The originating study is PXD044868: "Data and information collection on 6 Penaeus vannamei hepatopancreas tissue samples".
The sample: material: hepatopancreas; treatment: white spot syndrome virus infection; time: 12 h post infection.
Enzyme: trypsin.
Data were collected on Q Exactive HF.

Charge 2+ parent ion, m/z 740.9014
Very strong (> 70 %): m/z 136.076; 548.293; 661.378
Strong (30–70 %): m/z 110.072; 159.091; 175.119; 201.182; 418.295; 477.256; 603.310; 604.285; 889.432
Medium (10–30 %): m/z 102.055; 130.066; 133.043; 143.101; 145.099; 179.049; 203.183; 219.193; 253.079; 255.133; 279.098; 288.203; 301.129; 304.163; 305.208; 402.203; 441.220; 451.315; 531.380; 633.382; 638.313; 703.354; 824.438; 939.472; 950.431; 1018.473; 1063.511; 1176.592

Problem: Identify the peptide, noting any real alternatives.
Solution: (+304.21)-LLMTDGEELR
Probability: 99%

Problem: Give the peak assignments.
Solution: 175.119 -> y1, 288.203 -> y2, 603.310 -> y5, 950.431 -> y8, 1063.511 -> y9, 418.295 -> b1, 531.380 -> b2, 102.055 -> imm(E)

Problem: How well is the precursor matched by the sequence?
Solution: Error in ppm: -1.8 (calculated m/z 740.9028).

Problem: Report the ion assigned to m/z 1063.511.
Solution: The peak at m/z 1063.511 is assigned to y9, which represents the last 9 residues (LMTDGEELR), charge 1+.